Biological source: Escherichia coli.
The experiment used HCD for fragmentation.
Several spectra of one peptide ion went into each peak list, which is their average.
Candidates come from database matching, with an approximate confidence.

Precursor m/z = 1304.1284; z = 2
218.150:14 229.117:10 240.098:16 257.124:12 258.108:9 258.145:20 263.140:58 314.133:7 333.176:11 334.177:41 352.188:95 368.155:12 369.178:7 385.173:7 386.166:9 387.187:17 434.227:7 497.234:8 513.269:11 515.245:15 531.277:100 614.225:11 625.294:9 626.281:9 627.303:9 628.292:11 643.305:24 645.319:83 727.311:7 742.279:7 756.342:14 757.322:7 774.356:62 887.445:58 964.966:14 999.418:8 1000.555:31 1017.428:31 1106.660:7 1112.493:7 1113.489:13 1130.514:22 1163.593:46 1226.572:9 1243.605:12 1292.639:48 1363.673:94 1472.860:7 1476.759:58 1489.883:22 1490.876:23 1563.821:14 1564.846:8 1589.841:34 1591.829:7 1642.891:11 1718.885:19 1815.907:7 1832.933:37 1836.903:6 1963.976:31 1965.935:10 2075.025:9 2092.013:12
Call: SAVEQQMN[Deamidated]ELLAEYLLENPTDAK
Assignment confidence: 99%
Elemental formula: C112H179N27O42S
Monoisotopic mass: 2606.2422 Da
Bond coverage: 16 of 22
Organism: Escherichia coli
Identified fragments:
218.150 → y2+ +AK
333.176 → y3+ +D
434.227 → y4+ +T
531.277 → y5+ +P
645.319 → y6+ +N
887.445 → y8+ +LE
1163.593 → y10+ +YL
1292.639 → y11+ +E
1363.673 → y12+ +A
1476.759 → y13+ +L
1589.841 → y14+ +L
1718.885 → y15+ +E
258.145 → b3+ +SAV
387.187 → b4+ +E
515.245 → b5+ +Q
643.305 → b6+ +Q
513.269 → y5-H2O+
627.303 → y6-H2O+
628.292 → y6-NH3+
369.178 → b4-H2O+
497.234 → b5-H2O+
625.294 → b6-H2O+
626.281 → b6-NH3+
756.342 → b7-H2O+
757.322 → b7-NH3+
1113.489 → b10-H2O+
1226.572 → b11-H2O+
229.117 → int. VE
240.098 → int. EQ-H2O
257.124 → int. QQ
258.108 → int. EQ
314.133 → int. PTD
368.155 → int. EQQ-H2O
385.173 → int. PTDA
386.166 → int. EQQ